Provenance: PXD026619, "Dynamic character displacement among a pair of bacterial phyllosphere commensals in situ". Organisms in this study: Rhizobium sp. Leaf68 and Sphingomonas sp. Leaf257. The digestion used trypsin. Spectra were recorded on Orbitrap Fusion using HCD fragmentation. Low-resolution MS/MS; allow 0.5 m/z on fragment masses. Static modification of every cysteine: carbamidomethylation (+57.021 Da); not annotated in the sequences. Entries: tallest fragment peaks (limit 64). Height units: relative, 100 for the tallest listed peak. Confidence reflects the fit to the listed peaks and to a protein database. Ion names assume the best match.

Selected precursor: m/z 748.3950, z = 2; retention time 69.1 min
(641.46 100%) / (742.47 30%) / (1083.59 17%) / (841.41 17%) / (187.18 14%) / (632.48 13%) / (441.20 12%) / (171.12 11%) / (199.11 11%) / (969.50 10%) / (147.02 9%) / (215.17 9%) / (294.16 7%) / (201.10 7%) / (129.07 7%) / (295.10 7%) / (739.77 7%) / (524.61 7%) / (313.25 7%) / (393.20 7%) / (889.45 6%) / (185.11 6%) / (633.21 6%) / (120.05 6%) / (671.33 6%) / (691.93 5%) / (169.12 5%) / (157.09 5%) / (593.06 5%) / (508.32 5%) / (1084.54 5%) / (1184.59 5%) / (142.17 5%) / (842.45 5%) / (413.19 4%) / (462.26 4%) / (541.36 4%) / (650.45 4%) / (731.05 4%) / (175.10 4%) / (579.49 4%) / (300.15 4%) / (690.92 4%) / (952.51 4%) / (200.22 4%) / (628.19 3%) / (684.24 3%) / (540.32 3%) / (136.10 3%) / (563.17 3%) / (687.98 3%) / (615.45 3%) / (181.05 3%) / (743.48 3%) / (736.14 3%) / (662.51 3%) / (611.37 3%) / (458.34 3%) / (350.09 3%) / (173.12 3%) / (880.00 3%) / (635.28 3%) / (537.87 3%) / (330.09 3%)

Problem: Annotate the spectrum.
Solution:
  147.02 y(1) +K
  393.20 y(3) +VF
  508.32 y(4) +D
  671.33 y(5) +Y
  742.47 y(6) +A
  841.41 y(7) +V
  969.50 y(8) +Q
  1083.59 y(9) +N
  641.46 y(11)²⁺ +PT
  691.93 y(12)²⁺ +T
  215.17 b(2) +LT
  413.19 b(4) +PT
  129.07 y(1)-H2O
  952.51 y(8)-NH3
  632.48 y(11)-H2O²⁺
  187.18 a(2)
  120.05 imm(F)
  136.10 imm(Y)
  743.48 y(6) 13C
  842.45 y(7) 13C
  1084.54 y(9) 13C

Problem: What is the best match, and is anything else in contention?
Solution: LTPTNQVAYDVFK 0.99

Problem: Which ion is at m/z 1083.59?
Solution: m/z 1083.59 corresponds to y(9), i.e. the last 9 residues (NQVAYDVFK), charge 1+.

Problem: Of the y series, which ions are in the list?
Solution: y1, y3, y4, y5, y6, y7, y8, y9, y11 and y12.

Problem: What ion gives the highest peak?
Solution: The peak at m/z 641.46 is the ion y(11)²⁺, which here means the last 11 residues (PTNQVAYDVFK), charge 2+.